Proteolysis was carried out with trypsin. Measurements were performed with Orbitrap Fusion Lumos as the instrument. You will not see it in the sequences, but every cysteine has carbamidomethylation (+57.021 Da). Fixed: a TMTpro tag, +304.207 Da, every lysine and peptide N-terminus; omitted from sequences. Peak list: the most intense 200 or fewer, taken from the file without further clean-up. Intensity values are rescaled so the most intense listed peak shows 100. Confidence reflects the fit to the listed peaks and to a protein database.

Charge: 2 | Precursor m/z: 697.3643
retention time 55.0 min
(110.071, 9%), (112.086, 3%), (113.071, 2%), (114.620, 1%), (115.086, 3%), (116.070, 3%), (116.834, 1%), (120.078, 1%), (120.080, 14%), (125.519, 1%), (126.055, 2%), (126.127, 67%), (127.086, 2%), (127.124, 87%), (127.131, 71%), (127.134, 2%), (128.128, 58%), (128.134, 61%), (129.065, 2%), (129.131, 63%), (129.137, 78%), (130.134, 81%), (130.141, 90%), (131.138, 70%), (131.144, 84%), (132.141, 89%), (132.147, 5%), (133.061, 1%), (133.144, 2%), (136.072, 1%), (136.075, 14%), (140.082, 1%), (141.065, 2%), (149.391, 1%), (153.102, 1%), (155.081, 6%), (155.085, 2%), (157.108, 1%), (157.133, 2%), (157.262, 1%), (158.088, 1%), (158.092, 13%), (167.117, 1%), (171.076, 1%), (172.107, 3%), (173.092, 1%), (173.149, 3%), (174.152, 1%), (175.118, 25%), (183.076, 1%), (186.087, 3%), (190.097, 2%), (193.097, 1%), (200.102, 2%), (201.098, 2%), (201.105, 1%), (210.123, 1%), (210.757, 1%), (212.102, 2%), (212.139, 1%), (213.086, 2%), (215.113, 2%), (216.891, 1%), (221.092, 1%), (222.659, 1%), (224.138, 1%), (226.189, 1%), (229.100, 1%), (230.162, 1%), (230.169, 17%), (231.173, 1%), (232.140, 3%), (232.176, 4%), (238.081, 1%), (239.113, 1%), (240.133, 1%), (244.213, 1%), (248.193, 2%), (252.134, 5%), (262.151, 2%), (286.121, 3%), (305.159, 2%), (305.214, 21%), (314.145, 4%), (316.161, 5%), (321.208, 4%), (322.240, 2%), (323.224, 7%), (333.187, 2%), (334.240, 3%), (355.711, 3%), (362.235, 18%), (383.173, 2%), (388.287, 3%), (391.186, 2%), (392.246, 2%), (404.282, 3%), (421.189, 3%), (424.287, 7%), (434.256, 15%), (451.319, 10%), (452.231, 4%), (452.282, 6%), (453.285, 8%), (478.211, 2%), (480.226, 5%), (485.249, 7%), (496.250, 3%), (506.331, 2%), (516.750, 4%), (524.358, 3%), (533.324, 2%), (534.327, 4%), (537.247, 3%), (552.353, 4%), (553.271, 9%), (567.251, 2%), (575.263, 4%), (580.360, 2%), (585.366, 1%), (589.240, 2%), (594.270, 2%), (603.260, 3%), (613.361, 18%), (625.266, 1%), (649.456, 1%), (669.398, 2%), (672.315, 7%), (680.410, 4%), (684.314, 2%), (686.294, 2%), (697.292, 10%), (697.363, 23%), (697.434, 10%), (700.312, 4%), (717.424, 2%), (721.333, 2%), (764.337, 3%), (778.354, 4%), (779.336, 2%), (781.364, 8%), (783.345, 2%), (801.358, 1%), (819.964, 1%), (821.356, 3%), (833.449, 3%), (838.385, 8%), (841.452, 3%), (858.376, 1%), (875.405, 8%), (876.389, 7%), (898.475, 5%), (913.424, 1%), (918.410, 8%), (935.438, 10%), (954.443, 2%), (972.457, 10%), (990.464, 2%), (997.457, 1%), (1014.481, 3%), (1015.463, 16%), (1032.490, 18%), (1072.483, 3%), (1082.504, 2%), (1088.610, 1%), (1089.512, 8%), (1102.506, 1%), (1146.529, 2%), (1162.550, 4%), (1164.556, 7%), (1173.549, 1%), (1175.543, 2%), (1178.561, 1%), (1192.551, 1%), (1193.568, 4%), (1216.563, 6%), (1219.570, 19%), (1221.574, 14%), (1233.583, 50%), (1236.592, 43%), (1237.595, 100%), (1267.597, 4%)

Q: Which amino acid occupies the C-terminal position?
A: R, arginine.

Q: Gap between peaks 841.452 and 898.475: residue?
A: The spacing of 57.023 matches glycine (G), whose residue mass is 57.021.

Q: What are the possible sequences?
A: GPPGPMGYTGR (prob. 0.99)

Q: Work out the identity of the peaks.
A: {"130.141": "reporter", "132.141": "reporter", "127.124": "reporter", "131.144": "reporter", "130.134": "reporter", "129.137": "reporter", "127.131": "reporter", "131.138": "reporter", "126.127": "reporter", "129.131": "reporter", "128.134": "reporter", "128.128": "reporter", "175.118": "y1", "697.363": "precursor^2", "305.214": "whole tag", "362.235": "b1", "613.361": "b4", "1032.490": "y10", "1015.463": "y10-NH3", "136.075": "imm(Y)", "158.092": "y1-NH3", "935.438": "y9", "553.271": "y5", "781.364": "y7", "838.385": "y8", "918.410": "y9-NH3", "252.134": "int. PPG", "898.475": "b7", "480.226": "int. PPGPM", "132.147": "reporter", "316.161": "y3-NH3", "516.750": "y10^2", "496.250": "y4", "764.337": "y7-NH3", "112.086": "imm(R-NH3)", "232.140": "y2", "841.452": "b6", "334.240": "a1", "286.121": "int. GPM", "537.247": "int. PPGPMG", "603.260": "int. PGPMGY", "821.356": "y8-NH3", "1014.481": "y10-H2O", "127.134": "reporter", "333.187": "y3", "383.173": "int. PGPM", "215.113": "y2-NH3", "391.186": "y7^2", "133.144": "reporter", "684.314": "y6", "585.366": "a4", "157.108": "y1-H2O"}

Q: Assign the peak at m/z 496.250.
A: Assignment for m/z 496.250: y4, i.e. the last 4 residues (YTGR), charge 1+.

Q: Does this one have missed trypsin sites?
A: Zero missed sites.

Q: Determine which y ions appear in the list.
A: y1, y2, y3, y4, y5, y6, y7, y8, y9 and y10.